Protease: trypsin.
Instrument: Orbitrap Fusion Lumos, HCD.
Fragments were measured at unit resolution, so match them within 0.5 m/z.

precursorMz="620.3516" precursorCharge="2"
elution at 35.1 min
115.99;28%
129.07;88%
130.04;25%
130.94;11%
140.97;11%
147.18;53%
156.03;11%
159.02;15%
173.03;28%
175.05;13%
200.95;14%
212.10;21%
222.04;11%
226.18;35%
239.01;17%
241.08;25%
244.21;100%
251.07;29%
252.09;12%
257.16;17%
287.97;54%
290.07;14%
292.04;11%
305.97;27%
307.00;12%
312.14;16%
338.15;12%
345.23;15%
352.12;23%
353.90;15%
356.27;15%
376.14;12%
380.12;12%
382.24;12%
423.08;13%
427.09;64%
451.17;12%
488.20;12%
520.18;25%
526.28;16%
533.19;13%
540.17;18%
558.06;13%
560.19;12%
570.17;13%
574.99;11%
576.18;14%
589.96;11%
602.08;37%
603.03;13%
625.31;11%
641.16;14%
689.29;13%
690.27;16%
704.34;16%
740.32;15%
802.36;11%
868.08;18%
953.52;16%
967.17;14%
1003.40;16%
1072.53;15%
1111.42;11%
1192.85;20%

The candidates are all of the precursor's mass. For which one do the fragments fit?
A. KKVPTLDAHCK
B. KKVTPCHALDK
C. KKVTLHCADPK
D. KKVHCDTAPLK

Candidate C.

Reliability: 0.99
Annotation: y2 (244.21) | y1-H2O (129.07) | y1 (147.18) | y2-H2O (226.18) | b2 (257.16) | b3 (356.27) | y5 (533.19) | b3-H2O (338.15)